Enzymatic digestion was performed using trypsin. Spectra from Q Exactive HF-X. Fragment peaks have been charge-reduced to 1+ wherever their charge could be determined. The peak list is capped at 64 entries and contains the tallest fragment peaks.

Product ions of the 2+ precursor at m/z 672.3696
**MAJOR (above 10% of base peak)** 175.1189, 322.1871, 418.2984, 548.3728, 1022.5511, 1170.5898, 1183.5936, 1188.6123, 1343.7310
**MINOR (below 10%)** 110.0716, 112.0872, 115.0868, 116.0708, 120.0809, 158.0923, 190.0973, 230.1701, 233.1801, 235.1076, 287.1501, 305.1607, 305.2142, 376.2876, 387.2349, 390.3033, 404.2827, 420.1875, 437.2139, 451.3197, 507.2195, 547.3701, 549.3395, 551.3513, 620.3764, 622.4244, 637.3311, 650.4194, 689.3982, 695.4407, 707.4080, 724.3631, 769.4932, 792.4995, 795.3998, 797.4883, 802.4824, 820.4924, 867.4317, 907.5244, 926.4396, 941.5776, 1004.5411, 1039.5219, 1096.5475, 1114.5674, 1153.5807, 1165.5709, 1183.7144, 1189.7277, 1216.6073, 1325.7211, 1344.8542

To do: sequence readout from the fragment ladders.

The precursor is at m/z 672.3696, its charge is 2+, and its neutral mass is 1342.725 Da.

y-ion series, C-terminus onward, starting at 19.018 (water plus a proton):
y1 175.1189: +156.1011 = R
y2 322.1871: +147.0682 = F
y3 437.2139: +115.0268 = D
y5 637.3311: +200.1172 = a gap that may be L/I + S, or T + V (this step gives no order)
y6 724.3631: +87.0320 = S
y7 795.3998: +71.0367 = A
y8 926.4396: +131.0398 = M
Delta (MH+ - last y): 417.29 = L/I with the terminal +304.21

b ladder from the N-terminus, baseline proton = 1.007:
b1 418.2984: +417.2911 = L/I with the terminal +304.21
b2 549.3395: +131.0411 = M
b3 620.3764: +71.0369 = A
b4 707.4080: +87.0316 = S
b5 820.4924: +113.0844 = L/I
b6 907.5244: +87.0320 = S
b7 1022.5511: +115.0267 = D
From the last b ion up to MH+ less water: 303.17 = a gap that may be F + R (this step gives no order)

The peptide that matches is [TMTpro]-LMASLSDFR, with a calculated mass of 1342.724 Da. The mass differences alone cannot distinguish L from I.

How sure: high, 99%
Labelled peaks: 175.12 y1 | 322.19 y2 | 437.21 y3 | 637.33 y5 | 724.36 y6 | 795.40 y7 | 926.44 y8 | 418.30 b1 | 549.34 b2 | 620.38 b3 | 707.41 b4 | 820.49 b5 | 907.52 b6 | 1022.55 b7 | 158.09 y1-NH3 | 305.16 y2-NH3 | 420.19 y3-NH3 | 507.22 y4-NH3 | 689.40 b4-H2O | 802.48 b5-H2O | 1004.54 b7-H2O | 390.30 a1 | 792.50 a5 | 1343.73 precursor | 112.09 imm R-NH3 | 120.08 imm F | 305.21 whole tag